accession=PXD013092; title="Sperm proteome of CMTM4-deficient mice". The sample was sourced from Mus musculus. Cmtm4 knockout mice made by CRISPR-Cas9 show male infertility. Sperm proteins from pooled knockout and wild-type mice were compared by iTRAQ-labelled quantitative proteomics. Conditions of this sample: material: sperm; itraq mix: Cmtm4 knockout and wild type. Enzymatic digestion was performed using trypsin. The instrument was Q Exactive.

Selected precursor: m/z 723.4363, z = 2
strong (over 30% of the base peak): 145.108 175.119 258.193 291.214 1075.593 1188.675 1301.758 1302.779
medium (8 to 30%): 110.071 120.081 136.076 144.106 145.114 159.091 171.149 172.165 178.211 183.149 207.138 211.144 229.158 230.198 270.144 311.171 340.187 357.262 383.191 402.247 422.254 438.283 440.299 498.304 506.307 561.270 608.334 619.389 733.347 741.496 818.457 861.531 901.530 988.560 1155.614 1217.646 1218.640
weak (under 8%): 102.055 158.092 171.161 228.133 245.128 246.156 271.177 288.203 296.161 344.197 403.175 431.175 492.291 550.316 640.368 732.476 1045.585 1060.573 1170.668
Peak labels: y(1) +R 175.12 | y(2) +I 288.20 | y(6) 741.50 | y(7) +C[Carbamidomethyl] 901.53 | y(8) +S 988.56 | y(9) +S 1075.59 | y(10) +L 1188.68 | b(1) +[iTRAQ4plex]-I 258.19 | b(6) 818.46 | b(8) +LN 1045.59 | y(1)-NH3 158.09 | y(2)-NH3 271.18 | y(4)-NH3 498.30 | y(10)-H2O 1170.67 | b(3)-H2O 440.30 | a(1) 230.20 | intact tag 145.11
Assignment: [iTRAQ4plex]-ILSSC[Carbamidomethyl]LLNLIR, confident, 99%
Theoretical neutral mass: 1444.8558 Da
Precursor mass error: +1.6 ppm
Share of listed intensity explained: 41%
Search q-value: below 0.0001
Observed mass: 1444.858 Da